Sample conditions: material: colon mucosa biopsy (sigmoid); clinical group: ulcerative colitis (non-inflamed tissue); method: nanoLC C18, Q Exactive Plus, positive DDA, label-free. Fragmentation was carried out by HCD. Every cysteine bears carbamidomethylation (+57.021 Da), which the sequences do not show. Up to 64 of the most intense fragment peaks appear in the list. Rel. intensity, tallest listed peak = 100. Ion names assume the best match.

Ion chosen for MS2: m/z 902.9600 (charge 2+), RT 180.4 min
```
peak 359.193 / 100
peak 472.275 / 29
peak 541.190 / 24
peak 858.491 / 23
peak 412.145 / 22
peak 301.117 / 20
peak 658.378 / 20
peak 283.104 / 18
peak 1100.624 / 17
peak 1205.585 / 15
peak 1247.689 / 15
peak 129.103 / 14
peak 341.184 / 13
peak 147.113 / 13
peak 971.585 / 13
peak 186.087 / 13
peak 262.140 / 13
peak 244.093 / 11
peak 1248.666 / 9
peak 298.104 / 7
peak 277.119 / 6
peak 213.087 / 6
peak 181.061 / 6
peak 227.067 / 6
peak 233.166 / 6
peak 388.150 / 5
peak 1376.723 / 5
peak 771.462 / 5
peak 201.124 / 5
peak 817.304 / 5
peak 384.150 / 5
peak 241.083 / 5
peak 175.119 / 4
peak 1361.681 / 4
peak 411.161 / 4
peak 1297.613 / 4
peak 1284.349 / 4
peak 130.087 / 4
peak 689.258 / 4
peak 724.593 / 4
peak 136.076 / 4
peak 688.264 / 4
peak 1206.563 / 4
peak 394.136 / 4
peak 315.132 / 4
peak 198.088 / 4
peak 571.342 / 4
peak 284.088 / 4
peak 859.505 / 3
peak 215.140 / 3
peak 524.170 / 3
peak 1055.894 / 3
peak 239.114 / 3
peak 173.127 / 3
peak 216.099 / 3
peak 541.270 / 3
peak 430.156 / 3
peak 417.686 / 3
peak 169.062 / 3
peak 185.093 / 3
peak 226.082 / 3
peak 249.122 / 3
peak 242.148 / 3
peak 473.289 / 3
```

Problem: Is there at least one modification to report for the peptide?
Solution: No modification to report.

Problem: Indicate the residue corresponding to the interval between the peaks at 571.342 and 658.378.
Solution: The step is 87.036; serine (S) has residue mass 87.032 and matches it.

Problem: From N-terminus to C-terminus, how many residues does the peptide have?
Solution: It contains 16 residues.

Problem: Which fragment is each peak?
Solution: 129.103 -> y1-H2O | 130.087 -> y1-NH3 | 147.113 -> y1 | 173.127 -> internal LS-CO | 185.093 -> internal PD-CO | 186.087 -> internal GQ | 201.124 -> internal LS | 213.087 -> internal PD | 216.099 -> a2 | 226.082 -> b2-H2O | 227.067 -> b2-NH3 | 244.093 -> b2 | 249.122 -> internal EF-CO | 262.140 -> y2 | 277.119 -> internal EF | 283.104 -> b3-H2O | 284.088 -> b3-NH3 | 301.117 -> b3 | 315.132 -> internal GQE | 341.184 -> y3-H2O | 359.193 -> y3 | 411.161 -> b4-H2O | 412.145 -> b4-NH3 | 430.156 -> internal DGQE | 472.275 -> y4 | 541.190 -> b5-NH3 | 571.342 -> y5 | 658.378 -> y6 | 688.264 -> b6-NH3 | 771.462 -> y7 | 817.304 -> b7-NH3 | 858.491 -> y8 | 971.585 -> y9 | 1100.624 -> y10 | 1247.689 -> y11 | 1376.723 -> y12

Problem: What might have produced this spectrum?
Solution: QDGQEFELSISVLPDK
Match confidence: very likely, 90%

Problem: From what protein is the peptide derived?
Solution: Galectin-10 (CLC, Q05315), residues 84 to 99.

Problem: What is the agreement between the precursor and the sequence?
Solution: The calculated value is m/z 902.9518, and the resulting error is +9.1 ppm.

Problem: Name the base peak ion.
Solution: m/z 359.193 = y3; the last 3 residues (PDK), charge 1+.